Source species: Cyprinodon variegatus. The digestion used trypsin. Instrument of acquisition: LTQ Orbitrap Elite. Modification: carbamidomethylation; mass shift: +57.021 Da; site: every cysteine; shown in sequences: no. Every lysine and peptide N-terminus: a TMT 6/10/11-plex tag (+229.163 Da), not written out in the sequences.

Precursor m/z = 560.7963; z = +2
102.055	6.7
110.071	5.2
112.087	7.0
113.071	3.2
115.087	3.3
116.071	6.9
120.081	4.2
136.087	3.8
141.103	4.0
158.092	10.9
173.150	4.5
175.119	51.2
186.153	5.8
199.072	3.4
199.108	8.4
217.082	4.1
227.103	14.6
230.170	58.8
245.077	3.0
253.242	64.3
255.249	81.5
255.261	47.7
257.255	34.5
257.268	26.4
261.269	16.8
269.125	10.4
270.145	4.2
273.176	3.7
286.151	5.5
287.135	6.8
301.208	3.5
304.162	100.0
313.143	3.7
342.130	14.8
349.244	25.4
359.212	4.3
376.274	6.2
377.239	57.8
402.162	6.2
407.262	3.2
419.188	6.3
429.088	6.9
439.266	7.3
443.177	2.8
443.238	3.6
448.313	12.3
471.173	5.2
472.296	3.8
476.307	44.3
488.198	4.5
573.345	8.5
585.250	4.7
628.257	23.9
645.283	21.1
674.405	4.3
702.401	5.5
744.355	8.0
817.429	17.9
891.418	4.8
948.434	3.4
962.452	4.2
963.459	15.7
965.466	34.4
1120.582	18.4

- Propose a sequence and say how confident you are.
  FVPEN(deam)ER
How sure: 0.99
Runners-up: none in contention

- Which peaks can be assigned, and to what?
  102.055 → immonium E
112.087 → immonium R-NH3
120.081 → immonium F
158.092 → y(1)-NH3+
175.119 → y(1)+
199.108 → int PE-CO
217.082 → int EN(deam)-CO
227.103 → int PE
230.170 → cleaved tag
245.077 → int EN(deam)
286.151 → y(2)-H2O+
287.135 → y(2)-NH3+
304.162 → y(2)+
342.130 → int PEN(deam)
349.244 → a(1)+
377.239 → b(1)+
402.162 → y(3)-NH3+
419.188 → y(3)+
448.313 → a(2)+
471.173 → int PEN(deam)E
476.307 → b(2)+
628.257 → y(5)-NH3+
645.283 → y(5)+
674.405 → a(4)+
702.401 → b(4)+
744.355 → y(6)+
817.429 → b(5)+
1120.582 → p+